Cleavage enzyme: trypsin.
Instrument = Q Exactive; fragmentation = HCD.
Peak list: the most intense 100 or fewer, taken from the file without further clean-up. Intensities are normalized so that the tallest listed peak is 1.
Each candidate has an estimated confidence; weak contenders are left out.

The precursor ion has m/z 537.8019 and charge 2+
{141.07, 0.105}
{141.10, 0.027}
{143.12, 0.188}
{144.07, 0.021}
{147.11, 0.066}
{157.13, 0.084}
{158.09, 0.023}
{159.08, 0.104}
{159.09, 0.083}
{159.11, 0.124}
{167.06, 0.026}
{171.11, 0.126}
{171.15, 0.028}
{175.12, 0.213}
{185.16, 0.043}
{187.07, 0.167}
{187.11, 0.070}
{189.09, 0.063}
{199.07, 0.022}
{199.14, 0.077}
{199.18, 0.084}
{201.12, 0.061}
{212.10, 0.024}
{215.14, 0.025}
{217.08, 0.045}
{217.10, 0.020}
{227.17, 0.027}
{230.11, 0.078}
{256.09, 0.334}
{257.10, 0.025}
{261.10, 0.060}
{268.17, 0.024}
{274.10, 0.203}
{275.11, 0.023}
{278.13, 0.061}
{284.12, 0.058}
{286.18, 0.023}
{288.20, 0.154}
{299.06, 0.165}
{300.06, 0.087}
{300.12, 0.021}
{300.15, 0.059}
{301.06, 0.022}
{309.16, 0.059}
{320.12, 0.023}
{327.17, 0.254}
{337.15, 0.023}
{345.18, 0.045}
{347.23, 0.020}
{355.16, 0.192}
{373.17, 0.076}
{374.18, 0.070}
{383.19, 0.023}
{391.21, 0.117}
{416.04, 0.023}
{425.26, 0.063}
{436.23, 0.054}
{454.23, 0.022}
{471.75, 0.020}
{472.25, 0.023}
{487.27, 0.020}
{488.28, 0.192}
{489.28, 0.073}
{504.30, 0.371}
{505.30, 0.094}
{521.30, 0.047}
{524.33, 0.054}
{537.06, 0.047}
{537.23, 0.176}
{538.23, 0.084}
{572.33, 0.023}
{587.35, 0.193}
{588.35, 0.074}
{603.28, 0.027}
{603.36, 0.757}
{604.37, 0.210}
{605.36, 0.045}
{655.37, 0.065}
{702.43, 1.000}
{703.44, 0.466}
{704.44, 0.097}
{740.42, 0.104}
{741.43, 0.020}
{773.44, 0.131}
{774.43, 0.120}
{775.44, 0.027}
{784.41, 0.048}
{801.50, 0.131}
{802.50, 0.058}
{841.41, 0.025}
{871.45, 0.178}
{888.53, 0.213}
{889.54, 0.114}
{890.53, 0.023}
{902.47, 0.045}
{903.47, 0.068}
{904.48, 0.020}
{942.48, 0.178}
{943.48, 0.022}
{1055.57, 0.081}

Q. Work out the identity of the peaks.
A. 702.43 [y6], 603.36 [y5], 703.44 [y6 isotope], 504.30 [y4], 256.09 [b3-H2O], 175.12 [y1], 888.53 [y8], 604.37 [y5 isotope], 274.10 [b3], 355.16 [b4-H2O], 187.07 [b2], 801.50 [y7], 159.11 [int. SV-CO], 391.21 [y3], 889.54 [y8 isotope], 159.08 [a2], 704.44 [y6 2nd isotope], 505.30 [y4 isotope], 199.18 [int. LL-CO], 199.14 [int. VV], 373.17 [b4], 187.11 [int. SV], 374.18 [y3-NH3], 278.13 [y2], 261.10 [y2-NH3], 802.50 [y7 isotope], 345.18 [a4], 171.15 [int. VV-CO], 227.17 [int. LL], 257.10 [b3-H2O isotope], 268.17 [int. SVV-H2O], 472.25 [b5], 275.11 [b3 isotope], 286.18 [int. SVV], 158.09 [y1-NH3], 454.23 [b5-H2O], 487.27 [y4-NH3], 217.10 [int. LC]

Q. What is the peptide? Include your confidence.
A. ADSVVVLLCR (0.99)
Further peaks fit a co-eluting peptide: GLEWVAEIR, charge 2, m/z 536.79; its peaks: 171.11 [b2], 288.20 [y2], 300.15 [b3], 488.28 [y4], 587.35 [y5], 902.47 [y7]